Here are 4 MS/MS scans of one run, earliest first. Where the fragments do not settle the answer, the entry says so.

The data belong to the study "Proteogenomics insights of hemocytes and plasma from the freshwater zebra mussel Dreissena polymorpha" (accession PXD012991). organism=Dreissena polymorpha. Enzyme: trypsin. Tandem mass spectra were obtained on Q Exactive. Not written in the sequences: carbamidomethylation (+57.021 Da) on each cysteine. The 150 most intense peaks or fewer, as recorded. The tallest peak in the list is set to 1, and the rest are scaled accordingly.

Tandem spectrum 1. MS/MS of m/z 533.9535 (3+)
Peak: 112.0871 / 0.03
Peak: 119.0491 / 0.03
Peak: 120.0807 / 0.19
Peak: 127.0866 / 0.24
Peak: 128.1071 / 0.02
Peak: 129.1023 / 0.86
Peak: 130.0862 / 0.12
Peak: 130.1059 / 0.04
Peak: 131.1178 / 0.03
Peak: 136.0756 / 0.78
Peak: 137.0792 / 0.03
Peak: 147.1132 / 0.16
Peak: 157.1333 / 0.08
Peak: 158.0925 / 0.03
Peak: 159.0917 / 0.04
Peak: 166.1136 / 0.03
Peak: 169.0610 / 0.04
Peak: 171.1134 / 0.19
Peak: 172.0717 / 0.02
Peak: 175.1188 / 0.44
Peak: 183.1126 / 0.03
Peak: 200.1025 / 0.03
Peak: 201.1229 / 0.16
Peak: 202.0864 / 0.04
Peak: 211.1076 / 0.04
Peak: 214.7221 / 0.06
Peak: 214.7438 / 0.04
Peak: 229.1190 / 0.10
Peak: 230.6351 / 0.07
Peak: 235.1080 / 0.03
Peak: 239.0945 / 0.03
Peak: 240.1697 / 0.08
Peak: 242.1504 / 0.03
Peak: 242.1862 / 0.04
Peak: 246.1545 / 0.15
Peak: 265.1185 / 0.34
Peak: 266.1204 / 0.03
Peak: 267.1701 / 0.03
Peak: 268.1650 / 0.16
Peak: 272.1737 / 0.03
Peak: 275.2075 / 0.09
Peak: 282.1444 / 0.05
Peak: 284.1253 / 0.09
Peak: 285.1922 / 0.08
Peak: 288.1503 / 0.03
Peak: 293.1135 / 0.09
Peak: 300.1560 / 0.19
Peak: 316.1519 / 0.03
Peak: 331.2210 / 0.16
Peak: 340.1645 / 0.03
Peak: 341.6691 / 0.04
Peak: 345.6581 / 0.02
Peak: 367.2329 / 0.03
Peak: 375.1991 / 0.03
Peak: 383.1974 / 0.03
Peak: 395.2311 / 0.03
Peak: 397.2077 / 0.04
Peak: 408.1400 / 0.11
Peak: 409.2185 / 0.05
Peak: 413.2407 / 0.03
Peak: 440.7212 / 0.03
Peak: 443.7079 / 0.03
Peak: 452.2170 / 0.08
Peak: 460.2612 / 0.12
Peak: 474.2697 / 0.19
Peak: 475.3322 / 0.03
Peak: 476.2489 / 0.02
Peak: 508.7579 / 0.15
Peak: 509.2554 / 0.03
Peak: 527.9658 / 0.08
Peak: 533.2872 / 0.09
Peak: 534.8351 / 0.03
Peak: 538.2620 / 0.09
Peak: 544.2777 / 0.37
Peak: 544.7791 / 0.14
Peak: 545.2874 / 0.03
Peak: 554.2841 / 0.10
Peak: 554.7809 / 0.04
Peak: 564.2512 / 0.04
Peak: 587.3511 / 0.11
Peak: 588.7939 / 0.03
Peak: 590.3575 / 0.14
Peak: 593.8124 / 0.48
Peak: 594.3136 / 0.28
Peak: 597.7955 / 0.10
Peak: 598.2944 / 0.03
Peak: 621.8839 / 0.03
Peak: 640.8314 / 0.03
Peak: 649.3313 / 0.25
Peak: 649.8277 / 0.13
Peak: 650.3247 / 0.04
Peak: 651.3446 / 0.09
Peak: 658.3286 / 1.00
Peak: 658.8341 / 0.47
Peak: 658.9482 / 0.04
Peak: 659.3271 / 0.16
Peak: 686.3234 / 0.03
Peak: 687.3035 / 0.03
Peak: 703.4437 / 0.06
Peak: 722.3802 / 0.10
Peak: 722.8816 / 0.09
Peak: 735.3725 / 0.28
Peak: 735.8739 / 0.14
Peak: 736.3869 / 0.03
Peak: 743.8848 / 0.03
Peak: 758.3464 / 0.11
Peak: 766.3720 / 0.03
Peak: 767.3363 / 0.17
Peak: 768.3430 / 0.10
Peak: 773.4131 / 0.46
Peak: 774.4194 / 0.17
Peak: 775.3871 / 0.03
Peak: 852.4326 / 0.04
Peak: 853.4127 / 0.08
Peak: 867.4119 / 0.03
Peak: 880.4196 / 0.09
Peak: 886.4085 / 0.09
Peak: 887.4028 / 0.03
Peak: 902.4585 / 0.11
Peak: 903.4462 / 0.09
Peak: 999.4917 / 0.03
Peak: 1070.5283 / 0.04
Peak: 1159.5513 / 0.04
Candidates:
- LK[Carbamyl]EVALQAEDERR 90%
Modified residues: carbamylation on K2; Chemical formula: C66H114N22O24; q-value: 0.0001
Peak annotations: R-NH3 immonium (112.0871), y1-NH3 (158.0925), y2(2+) (166.1136), y1 (175.1188), y3(2+) (230.6351), b2-NH3 (268.1650), internal-EVA-H2O (282.1444), b2 (285.1922), y4(2+) (288.1503), internal-EVA (300.1560), y2 (331.2210), b3-NH3 (397.2077), b7(2+) (413.2407), y7-NH3(2+) (443.7079), y7(2+) (452.2170), y3 (460.2612), y8(2+) (508.7579), y8(2+)+i (509.2554), y9(2+) (544.2777), y9(2+)+i (544.7791), y10(2+) (593.8124), y10(2+)+i (594.3136), y11-H2O(2+) (649.3313), y11-H2O(2+)+i (649.8277), y11-H2O(2+)+2i (650.3247), y11(2+) (658.3286), y11(2+)+i (658.8341), y5-H2O (686.3234), y5-NH3 (687.3035), y12-NH3(2+) (735.3725), y12-NH3(2+)+i (735.8739), y12(2+) (743.8848), y6-NH3 (758.3464), y7-NH3 (886.4085), y8-NH3 (999.4917), y9-NH3 (1070.5283)

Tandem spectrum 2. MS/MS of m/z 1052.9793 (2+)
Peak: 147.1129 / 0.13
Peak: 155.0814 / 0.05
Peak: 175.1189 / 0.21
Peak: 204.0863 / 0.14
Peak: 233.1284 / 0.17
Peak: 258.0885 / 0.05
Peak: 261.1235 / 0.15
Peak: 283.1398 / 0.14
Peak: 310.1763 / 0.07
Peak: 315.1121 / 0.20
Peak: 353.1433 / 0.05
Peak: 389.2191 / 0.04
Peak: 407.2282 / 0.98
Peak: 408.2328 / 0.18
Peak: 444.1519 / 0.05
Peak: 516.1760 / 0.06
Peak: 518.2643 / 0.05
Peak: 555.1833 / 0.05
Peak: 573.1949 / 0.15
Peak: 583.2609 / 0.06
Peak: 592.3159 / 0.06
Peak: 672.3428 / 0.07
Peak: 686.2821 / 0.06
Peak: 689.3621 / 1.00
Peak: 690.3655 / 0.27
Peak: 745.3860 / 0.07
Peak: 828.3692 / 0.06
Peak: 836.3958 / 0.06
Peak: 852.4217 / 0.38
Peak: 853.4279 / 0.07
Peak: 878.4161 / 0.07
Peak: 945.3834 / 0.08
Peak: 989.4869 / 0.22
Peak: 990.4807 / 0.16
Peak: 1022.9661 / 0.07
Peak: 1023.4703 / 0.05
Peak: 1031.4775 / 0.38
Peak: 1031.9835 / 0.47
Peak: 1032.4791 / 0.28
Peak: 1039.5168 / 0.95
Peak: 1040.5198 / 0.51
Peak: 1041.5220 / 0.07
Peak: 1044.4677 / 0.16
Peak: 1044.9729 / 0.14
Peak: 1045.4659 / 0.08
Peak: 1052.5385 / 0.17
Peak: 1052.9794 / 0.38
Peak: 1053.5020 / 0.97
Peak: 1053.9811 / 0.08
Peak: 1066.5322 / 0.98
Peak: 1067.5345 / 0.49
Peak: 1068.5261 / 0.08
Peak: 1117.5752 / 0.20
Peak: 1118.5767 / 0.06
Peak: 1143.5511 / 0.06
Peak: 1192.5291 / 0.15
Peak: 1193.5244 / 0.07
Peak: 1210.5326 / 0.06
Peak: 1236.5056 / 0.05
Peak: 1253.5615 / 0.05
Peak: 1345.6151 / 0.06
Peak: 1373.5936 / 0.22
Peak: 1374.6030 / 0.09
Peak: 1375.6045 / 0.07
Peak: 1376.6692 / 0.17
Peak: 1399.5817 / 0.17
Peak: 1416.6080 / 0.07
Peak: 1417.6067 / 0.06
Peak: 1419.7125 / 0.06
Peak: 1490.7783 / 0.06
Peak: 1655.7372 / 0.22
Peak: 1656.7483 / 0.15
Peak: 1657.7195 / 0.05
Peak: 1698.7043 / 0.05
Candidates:
- GPCEELCVK[Carbamyl]HYPGQPYK 80%
- something unlisted 20%
Peak annotations: y1 (147.1129), b2 (155.0814), internal-YP-CO (233.1284), internal-PC (258.0885), internal-YP (261.1235), internal-PGQ (283.1398), y2 (310.1763), b3 (315.1121), y3-H2O (389.2191), y3 (407.2282), internal-VK[Carbamyl]H (408.2328), b4 (444.1519), internal-PCEE (516.1760), y4-NH3 (518.2643), b5-H2O (555.1833), b5 (573.1949), y5 (592.3159), y6-NH3 (672.3428), b6 (686.2821), y6 (689.3621), y6+i (690.3655), y7 (852.4217), y7+i (853.4279), b8 (945.3834), y8 (989.4869), p-NH3(2+) (1044.4677), p-NH3(2+)+i (1044.9729), p-NH3(2+)+2i (1045.4659), p(2+) (1052.9794), y9-NH3 (1143.5511), b10-NH3 (1236.5056), b11-NH3 (1399.5817), b11 (1416.6080), b11+i (1417.6067)

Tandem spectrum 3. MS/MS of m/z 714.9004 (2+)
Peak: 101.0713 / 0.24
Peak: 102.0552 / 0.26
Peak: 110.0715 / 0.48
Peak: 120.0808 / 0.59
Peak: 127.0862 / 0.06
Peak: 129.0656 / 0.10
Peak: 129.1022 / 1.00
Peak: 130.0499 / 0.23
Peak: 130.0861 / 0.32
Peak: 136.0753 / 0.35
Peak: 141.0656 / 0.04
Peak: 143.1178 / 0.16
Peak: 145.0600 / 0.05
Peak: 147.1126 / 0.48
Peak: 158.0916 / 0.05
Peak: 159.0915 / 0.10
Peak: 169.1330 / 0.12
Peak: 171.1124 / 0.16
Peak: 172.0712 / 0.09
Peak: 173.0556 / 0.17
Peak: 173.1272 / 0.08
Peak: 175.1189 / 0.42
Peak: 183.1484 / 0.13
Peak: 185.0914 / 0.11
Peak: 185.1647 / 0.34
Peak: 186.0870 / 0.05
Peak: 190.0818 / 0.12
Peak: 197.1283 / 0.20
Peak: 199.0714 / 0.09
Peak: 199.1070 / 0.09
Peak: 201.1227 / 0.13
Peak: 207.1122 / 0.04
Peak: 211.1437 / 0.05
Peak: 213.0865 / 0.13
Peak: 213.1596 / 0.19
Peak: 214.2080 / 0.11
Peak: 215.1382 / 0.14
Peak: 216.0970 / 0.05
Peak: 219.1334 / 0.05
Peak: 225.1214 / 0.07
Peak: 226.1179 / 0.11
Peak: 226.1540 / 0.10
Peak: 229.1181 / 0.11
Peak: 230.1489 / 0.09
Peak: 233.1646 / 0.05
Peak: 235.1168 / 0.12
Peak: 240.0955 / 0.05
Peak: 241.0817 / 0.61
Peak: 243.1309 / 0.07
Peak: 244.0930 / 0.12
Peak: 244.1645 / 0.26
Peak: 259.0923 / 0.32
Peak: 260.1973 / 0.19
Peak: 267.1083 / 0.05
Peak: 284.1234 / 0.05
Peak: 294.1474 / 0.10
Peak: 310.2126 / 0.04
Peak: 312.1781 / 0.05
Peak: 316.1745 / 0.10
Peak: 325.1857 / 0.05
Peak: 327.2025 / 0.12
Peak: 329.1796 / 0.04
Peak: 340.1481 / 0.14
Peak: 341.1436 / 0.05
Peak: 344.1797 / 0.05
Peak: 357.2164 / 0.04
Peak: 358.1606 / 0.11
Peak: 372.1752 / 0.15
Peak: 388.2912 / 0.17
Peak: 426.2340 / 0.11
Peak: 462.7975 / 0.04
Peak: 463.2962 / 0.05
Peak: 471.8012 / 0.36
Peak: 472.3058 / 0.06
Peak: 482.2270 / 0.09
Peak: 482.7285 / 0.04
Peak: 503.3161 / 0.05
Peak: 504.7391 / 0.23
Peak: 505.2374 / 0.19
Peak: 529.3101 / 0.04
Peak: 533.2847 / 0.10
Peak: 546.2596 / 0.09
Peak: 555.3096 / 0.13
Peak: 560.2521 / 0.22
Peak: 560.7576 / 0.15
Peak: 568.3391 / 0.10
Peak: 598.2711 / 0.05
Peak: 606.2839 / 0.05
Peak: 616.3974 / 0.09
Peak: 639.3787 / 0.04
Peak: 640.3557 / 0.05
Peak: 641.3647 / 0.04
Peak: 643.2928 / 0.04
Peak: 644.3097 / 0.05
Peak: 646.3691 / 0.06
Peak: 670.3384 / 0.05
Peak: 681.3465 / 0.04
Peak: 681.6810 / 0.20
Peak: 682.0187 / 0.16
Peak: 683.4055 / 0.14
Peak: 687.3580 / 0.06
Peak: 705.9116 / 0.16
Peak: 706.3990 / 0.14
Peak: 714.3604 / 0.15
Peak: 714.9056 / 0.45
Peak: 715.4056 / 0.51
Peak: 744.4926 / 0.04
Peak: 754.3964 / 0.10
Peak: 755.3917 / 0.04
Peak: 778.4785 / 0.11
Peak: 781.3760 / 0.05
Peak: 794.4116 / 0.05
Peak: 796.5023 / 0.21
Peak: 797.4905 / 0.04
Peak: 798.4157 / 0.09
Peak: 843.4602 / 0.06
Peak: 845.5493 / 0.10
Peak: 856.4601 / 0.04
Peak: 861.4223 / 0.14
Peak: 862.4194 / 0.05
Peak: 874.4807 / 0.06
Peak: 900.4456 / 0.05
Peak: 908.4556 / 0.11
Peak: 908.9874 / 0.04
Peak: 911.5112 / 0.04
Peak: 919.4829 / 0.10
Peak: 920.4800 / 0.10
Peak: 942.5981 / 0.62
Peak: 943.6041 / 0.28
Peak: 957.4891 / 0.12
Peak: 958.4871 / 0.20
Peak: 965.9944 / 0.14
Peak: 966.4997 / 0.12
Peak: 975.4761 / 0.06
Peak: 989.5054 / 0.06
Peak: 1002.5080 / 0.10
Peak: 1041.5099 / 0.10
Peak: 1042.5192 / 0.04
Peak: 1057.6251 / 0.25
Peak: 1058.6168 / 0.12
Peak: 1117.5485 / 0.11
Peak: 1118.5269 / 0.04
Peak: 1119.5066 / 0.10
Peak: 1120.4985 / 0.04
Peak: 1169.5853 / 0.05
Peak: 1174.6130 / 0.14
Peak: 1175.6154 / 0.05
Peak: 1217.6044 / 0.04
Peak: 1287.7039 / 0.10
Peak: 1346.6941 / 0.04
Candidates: none found

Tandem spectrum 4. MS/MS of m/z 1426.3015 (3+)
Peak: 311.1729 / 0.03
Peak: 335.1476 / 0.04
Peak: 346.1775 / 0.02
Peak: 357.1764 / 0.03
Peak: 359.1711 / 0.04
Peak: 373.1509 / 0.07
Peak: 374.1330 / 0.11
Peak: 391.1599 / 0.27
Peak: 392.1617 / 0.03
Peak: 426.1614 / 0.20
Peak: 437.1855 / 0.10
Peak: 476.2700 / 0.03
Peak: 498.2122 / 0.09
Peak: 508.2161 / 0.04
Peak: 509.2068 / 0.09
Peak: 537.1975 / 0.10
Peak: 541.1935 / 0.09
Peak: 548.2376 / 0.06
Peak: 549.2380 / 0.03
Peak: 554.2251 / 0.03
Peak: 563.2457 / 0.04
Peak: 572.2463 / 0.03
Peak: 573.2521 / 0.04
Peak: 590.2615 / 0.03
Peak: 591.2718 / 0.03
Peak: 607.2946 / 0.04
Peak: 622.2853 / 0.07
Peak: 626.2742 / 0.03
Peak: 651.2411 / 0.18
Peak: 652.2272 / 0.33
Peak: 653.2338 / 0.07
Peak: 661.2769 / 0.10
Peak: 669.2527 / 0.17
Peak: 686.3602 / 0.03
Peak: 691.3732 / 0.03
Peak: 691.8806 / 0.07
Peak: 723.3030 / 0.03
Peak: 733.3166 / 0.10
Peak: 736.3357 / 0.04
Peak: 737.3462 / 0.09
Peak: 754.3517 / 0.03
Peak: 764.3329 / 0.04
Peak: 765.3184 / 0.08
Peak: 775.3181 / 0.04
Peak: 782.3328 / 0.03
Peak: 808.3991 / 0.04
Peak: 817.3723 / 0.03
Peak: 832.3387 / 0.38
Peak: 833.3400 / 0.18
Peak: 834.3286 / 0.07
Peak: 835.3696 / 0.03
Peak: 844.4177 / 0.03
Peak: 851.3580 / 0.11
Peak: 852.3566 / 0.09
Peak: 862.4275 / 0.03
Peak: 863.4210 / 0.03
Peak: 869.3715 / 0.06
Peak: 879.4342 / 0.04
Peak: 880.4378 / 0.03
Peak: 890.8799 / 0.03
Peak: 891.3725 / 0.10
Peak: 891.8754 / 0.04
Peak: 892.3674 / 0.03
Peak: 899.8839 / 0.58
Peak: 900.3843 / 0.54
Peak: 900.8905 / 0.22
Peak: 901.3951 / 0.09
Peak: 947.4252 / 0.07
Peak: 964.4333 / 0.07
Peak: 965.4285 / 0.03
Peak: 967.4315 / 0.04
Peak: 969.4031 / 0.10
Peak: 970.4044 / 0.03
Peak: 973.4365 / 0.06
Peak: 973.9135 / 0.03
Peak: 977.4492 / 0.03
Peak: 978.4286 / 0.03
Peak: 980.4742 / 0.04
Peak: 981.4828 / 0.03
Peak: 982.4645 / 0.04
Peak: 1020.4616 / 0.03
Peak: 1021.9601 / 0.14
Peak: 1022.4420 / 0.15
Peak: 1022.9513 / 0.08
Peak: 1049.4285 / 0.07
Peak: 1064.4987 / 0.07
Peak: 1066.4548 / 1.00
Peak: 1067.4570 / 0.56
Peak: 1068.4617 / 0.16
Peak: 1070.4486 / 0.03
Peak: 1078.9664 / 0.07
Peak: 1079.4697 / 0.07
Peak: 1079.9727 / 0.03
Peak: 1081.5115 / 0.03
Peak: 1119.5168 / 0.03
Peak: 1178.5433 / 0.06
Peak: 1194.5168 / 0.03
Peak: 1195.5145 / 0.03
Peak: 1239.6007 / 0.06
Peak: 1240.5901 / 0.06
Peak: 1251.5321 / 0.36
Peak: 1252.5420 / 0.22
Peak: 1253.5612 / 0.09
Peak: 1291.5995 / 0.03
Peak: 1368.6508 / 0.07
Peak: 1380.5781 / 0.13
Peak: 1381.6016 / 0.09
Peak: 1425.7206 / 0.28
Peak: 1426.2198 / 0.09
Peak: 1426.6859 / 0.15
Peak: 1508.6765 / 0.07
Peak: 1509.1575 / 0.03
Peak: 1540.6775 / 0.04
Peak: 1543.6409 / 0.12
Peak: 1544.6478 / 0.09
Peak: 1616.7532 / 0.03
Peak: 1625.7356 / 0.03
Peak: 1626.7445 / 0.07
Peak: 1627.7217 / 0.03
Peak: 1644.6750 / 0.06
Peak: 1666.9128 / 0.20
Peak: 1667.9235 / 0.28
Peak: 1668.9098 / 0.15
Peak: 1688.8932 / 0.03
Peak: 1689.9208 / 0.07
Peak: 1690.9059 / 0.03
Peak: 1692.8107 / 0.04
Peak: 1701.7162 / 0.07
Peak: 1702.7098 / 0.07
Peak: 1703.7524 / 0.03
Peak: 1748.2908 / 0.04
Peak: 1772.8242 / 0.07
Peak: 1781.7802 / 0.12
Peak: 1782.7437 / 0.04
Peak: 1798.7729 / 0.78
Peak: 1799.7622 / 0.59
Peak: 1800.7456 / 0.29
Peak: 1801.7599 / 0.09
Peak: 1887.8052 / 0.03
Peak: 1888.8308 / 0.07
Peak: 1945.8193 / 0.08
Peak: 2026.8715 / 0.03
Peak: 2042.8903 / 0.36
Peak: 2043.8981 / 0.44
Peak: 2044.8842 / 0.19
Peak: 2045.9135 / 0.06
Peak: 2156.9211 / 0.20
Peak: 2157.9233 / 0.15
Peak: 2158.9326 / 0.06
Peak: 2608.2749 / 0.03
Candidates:
- QDFYDISLVDGYNIQM[Oxidation]SINPFPGTYEGQPHGNYYCR selected as M+2 60%
- QDFYDISLVDGYN[Deamidated]IQM[Oxidation]SINPFPGTYEGQPHGNYYCR selected as M+1 30%
- QDFYDISLVDGYNIQ[Deamidated]M[Oxidation]SINPFPGTYEGQPHGNYYCR selected as M+1 5%
The 1 Da shift has two readings: isotope or deamidation.
Peak annotations for the leading candidate: y2 (335.1476), internal-NPF (359.1711), b3-H2O (373.1509), b3-NH3 (374.1330), b3 (391.1599), b3+i (392.1617), y3 (498.2122), b4-NH3 (537.1975), internal-DFYD (541.1935), internal-PGTYE (548.2376), internal-PGTYE+i (549.2380), b4 (554.2251), y10(2+) (626.2742), b5-H2O (651.2411), b5-NH3 (652.2272), b5-NH3+i (653.2338), y4 (661.2769), b5 (669.2527), b6-H2O (764.3329), b6-NH3 (765.3184), y5 (775.3181), b6 (782.3328), y6 (832.3387), y6+i (833.3400), y14(2+) (851.3580), b7 (869.3715), y15-H2O(2+) (890.8799), y15-NH3(2+) (891.3725), y15-NH3(2+)+i (891.8754), y15(2+) (899.8839), y15(2+)+i (900.3843), y15(2+)+2i (900.8905), y15(2+)+3i (901.3951), b8-H2O (964.4333), b8-H2O+i (965.4285), y7 (969.4031), y7+i (970.4044), y16(2+) (973.4365), b8 (982.4645), y17(2+) (1021.9601), y8-NH3 (1049.4285), b9-NH3 (1064.4987), y8 (1066.4548), y8+i (1067.4570), y8+2i (1068.4617), y18-NH3(2+) (1070.4486), y18(2+) (1078.9664), y18(2+)+i (1079.4697), y18(2+)+2i (1079.9727), b9 (1081.5115), b10-H2O (1178.5433), y9 (1194.5168), y9+i (1195.5145), y10 (1251.5321), y10+i (1252.5420), b11 (1253.5612), y11 (1380.5781), y12 (1543.6409), y12+i (1544.6478), b14-H2O (1625.7356), b14-NH3 (1626.7445), y13 (1644.6750), y14 (1701.7162), y14+i (1702.7098), y29(2+) (1703.7524), y15 (1798.7729), y15+i (1799.7622), y16 (1945.8193), y17 (2042.8903), y17+i (2043.8981), y17+2i (2044.8842), y18 (2156.9211), y18+i (2157.9233), y18+2i (2158.9326)